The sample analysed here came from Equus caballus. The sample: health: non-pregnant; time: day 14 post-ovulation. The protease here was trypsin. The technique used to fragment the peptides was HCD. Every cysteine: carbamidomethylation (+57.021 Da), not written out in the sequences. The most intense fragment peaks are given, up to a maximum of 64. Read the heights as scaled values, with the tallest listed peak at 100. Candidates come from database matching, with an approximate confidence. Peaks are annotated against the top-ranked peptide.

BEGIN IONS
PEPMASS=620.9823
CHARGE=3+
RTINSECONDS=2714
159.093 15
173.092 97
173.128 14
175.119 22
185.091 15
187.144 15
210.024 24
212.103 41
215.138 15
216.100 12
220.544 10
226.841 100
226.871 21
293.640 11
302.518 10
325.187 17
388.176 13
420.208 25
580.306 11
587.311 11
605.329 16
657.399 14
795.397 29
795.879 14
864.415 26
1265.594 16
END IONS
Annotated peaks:
m/z 420.208: y4
m/z 605.329: y6
m/z 864.415: y8
m/z 1265.594: y11
m/z 795.397: y14 2+
m/z 173.092: b2
m/z 587.311: y6-H2O
m/z 325.187: int(PNL)
Best match: TAVPNLCQLCVGKGTDK
Confidence: good
Mods: only the fixed ones; Molecular formula: C77H133N23O26S2; Calculated mass: 1859.9234 Da; Error: +0.9 ppm; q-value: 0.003; Precursor neutral mass: 1859.925 Da